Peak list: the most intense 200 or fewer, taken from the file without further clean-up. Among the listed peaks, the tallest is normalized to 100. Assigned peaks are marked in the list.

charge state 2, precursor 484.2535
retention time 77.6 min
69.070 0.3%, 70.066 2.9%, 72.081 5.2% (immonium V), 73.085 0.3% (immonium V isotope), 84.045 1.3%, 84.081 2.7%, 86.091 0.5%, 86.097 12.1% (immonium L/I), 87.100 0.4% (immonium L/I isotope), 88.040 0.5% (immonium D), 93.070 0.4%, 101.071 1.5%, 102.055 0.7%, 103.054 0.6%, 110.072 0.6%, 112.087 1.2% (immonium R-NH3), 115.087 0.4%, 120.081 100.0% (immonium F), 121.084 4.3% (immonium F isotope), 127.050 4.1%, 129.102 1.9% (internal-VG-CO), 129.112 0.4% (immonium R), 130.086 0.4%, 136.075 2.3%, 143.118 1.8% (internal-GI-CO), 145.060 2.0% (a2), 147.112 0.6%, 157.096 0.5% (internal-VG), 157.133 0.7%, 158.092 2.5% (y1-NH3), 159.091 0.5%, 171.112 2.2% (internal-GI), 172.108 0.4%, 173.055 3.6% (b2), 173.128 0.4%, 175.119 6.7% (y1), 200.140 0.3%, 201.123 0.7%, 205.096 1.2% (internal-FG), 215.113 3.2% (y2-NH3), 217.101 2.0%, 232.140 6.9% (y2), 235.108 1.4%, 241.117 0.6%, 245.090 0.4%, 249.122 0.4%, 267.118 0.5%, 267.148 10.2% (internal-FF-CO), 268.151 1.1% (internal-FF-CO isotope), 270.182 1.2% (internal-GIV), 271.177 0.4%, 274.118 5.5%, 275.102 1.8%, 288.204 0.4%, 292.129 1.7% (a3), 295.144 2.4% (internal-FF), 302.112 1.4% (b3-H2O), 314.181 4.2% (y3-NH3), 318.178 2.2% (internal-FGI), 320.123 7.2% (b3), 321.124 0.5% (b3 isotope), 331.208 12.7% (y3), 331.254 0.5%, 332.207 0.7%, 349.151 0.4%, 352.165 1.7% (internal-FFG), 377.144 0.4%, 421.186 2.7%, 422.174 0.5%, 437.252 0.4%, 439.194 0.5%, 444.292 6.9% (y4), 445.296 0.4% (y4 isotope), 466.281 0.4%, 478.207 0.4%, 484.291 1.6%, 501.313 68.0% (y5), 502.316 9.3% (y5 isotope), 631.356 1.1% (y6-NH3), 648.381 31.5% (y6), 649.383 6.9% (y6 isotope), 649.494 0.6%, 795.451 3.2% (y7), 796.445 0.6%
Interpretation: GDFFGIVGR
Est. probability: 99%
Precursor error: +0.1 ppm; Share of listed intensity explained: 88%; Bonds covered: 7 of 8; Taxon: Streptococcus mutans

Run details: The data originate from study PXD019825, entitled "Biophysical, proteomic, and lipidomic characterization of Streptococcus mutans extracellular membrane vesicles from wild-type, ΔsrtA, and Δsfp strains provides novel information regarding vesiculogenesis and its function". The biological material was derived from Streptococcus mutans serotype C. Recorded for this sample: material: cytoplasmic membrane; medium: Terleckyj defined medium; genotype: srtA deletion. The digestion used trypsin. MS instrument: Q Exactive HF.